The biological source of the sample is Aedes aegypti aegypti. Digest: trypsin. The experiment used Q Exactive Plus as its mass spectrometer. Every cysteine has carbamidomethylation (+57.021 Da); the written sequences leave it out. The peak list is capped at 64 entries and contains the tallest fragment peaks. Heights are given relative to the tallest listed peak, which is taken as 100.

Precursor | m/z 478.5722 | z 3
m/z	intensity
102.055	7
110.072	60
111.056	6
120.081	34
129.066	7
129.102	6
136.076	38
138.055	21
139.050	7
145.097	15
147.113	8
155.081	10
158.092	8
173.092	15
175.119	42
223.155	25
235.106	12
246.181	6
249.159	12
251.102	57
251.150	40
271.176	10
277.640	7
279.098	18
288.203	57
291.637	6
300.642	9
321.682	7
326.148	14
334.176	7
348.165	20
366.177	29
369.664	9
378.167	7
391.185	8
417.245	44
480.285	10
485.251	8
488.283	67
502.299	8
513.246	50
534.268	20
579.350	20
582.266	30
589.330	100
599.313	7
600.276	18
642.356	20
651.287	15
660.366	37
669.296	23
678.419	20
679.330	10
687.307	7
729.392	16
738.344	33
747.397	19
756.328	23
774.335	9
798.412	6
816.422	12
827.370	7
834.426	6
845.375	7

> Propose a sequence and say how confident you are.
* HLDFSSSATAELR - near certain, 99%

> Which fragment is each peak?
imm E = 102.055; imm H = 110.072; imm F = 120.081; int AT-CO = 145.097; int AT-H2O = 155.081; y(1)-NH3 = 158.092; int AT = 173.092; y(1) = 175.119; a(2) = 223.155; int FS = 235.106; b(2) = 251.150; y(2)-NH3 = 271.176; y(2) = 288.203; b(5)-H2O²⁺ = 291.637; b(5)²⁺ = 300.642; y(6)-H2O²⁺ = 321.682; b(3)-H2O = 348.165; b(3) = 366.177; y(3) = 417.245; a(4) = 485.251; y(4) = 488.283; b(4) = 513.246; b(5)-H2O = 582.266; y(5) = 589.330; b(5) = 600.276; y(6)-H2O = 642.356; y(6) = 660.366; b(6)-H2O = 669.296; b(6) = 687.307; y(7)-H2O = 729.392; y(7) = 747.397; b(7)-H2O = 756.328; b(7) = 774.335; y(8)-H2O = 816.422; b(8)-H2O = 827.370; y(8) = 834.426; b(8) = 845.375

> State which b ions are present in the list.
b2, b3, b4, b5, b6, b7 and b8.

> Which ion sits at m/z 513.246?
m/z 513.246 is b(4): the first 4 residues (HLDF), charge 1+.

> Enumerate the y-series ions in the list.
y1, y2, y3, y4, y5, y6, y7 and y8.